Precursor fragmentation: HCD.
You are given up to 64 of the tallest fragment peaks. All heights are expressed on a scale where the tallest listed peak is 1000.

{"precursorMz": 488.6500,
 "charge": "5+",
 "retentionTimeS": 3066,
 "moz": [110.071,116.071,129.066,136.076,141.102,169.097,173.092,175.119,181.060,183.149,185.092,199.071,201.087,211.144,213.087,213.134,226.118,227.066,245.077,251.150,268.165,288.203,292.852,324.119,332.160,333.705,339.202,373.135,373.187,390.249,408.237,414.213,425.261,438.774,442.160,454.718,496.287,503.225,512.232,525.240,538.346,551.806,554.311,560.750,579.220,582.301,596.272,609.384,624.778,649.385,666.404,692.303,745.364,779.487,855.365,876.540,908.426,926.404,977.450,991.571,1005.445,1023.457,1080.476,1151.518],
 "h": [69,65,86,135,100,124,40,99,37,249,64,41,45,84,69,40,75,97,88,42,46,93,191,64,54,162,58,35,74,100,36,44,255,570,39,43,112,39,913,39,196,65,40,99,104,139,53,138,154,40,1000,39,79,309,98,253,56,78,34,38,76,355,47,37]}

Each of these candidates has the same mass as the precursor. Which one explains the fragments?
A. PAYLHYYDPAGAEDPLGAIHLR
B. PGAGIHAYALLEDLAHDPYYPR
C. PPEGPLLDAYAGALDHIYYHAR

Which one? A, PAYLHYYDPAGAEDPLGAIHLR. Ion types: b and y; matched: 25 for A, 3 for B and 1 for C.

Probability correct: 0.90
Assigned peaks: 110.071 imm(H) | 129.066 int. AG | 136.076 imm(Y) | 141.102 a2 | 169.097 b2 | 173.092 int. AE-CO | 175.119 y1 | 183.149 int. PL-CO | 185.092 int. DP-CO | 201.087 int. AE | 211.144 int. PL | 213.087 int. DP | 213.134 y3²⁺ | 226.118 int. PAG | 227.066 int. ED-H2O | 245.077 int. ED | 251.150 int. LH | 268.165 int. PLG | 288.203 y2 | 292.852 y8³⁺ | 332.160 b3 | 333.705 y6²⁺ | 339.202 int. PLGA | 373.135 int. GAED | 373.187 b6²⁺ | 390.249 y7²⁺ | 408.237 y3-NH3 | 414.213 int. YLH | 425.261 y3 | 438.774 y8²⁺ | 442.160 int. YYD | 454.718 b7²⁺ | 496.287 y9²⁺ | 503.225 b8-H2O²⁺ | 512.232 b8²⁺ | 538.346 y4 | 551.806 y10-H2O²⁺ | 554.311 a5 | 579.220 int. HYYD | 582.301 b5 | 596.272 b10²⁺ | 609.384 y5 | 666.404 y6 | 745.364 b6 | 779.487 y7 | 876.540 y8 | 908.426 b7 | 991.571 y9 | 1005.445 b8-H2O | 1023.457 b8